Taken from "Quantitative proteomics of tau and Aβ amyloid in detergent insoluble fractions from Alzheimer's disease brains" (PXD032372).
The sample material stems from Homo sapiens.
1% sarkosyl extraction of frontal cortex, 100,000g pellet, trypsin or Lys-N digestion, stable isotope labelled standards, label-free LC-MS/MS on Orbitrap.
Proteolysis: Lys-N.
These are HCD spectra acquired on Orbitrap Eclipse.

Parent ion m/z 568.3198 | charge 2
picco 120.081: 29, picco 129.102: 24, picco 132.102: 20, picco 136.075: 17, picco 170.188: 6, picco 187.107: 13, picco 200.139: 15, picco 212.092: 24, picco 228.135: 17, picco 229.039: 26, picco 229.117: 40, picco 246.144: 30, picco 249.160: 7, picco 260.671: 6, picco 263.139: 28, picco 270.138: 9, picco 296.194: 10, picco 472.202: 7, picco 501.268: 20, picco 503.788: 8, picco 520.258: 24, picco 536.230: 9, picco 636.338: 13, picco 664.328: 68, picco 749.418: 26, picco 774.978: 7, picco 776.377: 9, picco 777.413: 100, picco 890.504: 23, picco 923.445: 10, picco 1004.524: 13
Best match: KSDGIYIINL
ID confidence: fairly confident, 85%
Other contenders: KKDELYLNL - doubtful, 5%; SVTNVYILNL - doubtful, 5%
More than one peptide fits the precursor and some of the fragments.
Modifications: none; Chemical formula: C52H86N12O16; Monoisotopic mass: 1134.6285 Da; Error: -3.0 ppm; Intensity explained: 59%; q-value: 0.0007; Measured neutral mass: 1134.625 Da; Residues whose order the peaks leave open: K1-I5
Ion assignments for the leading candidate: 132.102 (y1); 136.075 (imm. Y); 228.135 (y2-18); 229.117 (y2-17); 246.144 (y2); 501.268 (b5); 636.338 (a6); 664.328 (b6); 749.418 (a7); 777.413 (b7); 890.504 (b8); 1004.524 (b9)